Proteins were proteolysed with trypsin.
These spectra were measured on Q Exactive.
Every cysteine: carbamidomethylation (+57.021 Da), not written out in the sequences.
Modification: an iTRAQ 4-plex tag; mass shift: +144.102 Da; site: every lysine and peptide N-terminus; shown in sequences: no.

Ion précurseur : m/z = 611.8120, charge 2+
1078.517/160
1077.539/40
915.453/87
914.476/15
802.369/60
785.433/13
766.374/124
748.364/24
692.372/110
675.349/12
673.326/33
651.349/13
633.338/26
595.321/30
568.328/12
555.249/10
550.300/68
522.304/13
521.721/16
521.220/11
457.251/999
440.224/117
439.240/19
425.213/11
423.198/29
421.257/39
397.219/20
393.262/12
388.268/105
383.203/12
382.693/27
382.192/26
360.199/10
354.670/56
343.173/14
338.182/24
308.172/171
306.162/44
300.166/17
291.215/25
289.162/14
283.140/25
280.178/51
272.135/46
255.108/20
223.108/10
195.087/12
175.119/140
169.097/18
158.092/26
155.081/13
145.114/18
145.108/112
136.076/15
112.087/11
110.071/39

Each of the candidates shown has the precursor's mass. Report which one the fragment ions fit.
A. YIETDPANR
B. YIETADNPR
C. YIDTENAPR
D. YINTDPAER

Best fit: A
Matches (b and y ions) = 12 for A, 8 for B, 7 for C and 5 for D.

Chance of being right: 99%
Ion assignments: 112.087 -> immonium R-NH3, 136.076 -> immonium Y, 145.108 -> tag ion, 158.092 -> y1-NH3, 169.097 -> internal PA, 175.119 -> y1, 272.135 -> y2-NH3, 280.178 -> a1, 283.140 -> internal PAN, 289.162 -> y2, 308.172 -> b1, 343.173 -> y3-NH3, 360.199 -> y3, 393.262 -> a2, 421.257 -> b2, 439.240 -> y4-H2O, 440.224 -> y4-NH3, 457.251 -> y4, 522.304 -> a3, 550.300 -> b3, 555.249 -> y5-NH3, 633.338 -> b4-H2O, 651.349 -> b4, 673.326 -> y6, 748.364 -> b5-H2O, 766.374 -> b5, 802.369 -> y7, 915.453 -> y8